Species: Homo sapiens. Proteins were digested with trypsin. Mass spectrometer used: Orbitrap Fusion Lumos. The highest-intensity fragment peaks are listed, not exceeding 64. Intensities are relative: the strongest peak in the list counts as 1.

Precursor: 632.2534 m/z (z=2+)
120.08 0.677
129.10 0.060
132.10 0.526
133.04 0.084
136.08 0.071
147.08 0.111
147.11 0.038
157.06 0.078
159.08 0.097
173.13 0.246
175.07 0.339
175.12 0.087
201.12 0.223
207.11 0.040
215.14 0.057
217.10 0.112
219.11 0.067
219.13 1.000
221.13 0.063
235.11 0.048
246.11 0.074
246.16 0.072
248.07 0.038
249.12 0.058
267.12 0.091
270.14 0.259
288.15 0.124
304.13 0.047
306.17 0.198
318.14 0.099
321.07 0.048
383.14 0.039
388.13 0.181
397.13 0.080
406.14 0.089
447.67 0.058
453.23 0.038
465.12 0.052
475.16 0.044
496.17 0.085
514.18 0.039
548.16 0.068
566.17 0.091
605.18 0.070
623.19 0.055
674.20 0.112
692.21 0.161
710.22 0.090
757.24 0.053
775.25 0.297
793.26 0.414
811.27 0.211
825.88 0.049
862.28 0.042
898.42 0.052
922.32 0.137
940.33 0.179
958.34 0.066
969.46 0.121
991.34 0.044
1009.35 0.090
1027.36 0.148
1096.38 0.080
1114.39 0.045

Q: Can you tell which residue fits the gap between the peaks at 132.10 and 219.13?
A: The distance between the peaks is 87.03, which fits the residue mass of serine (S), 87.03.

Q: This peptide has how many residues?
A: 12 amino acid residues.

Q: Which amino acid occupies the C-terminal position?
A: L/I, that is, leucine or isoleucine.

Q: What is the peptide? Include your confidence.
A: TGSC(+57.02)C(+57.02)GSTFSSL
Certainty: 99%

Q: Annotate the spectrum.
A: 120.08 (imm F), 132.10 (y(1)), 133.04 (imm C(cam)), 147.08 (int(SS-CO)), 157.06 (int(SS-H2O)), 159.08 (b(2)), 175.07 (int(SS)), 201.12 (y(2)-H2O), 207.11 (int(FS-CO)), 217.10 (int(FS-H2O)), 219.13 (y(2)), 221.13 (int(TF-CO)), 235.11 (int(FS)), 246.11 (b(3)), 248.07 (int(SC(+57.02))), 249.12 (int(TF)), 288.15 (y(3)-H2O), 306.17 (y(3)), 321.07 (int(C(+57.02)C(+57.02))), 388.13 (b(4)-H2O), 406.14 (b(4)), 453.23 (y(4)), 465.12 (int(GSC(+57.02)C(+57.02))), 548.16 (b(5)-H2O), 566.17 (b(5)), 605.18 (b(6)-H2O), 623.19 (b(6)), 692.21 (b(7)-H2O), 710.22 (b(7)), 793.26 (b(8)-H2O), 811.27 (b(8)), 940.33 (b(9)-H2O), 958.34 (b(9)), 1027.36 (b(10)-H2O), 1114.39 (b(11)-H2O)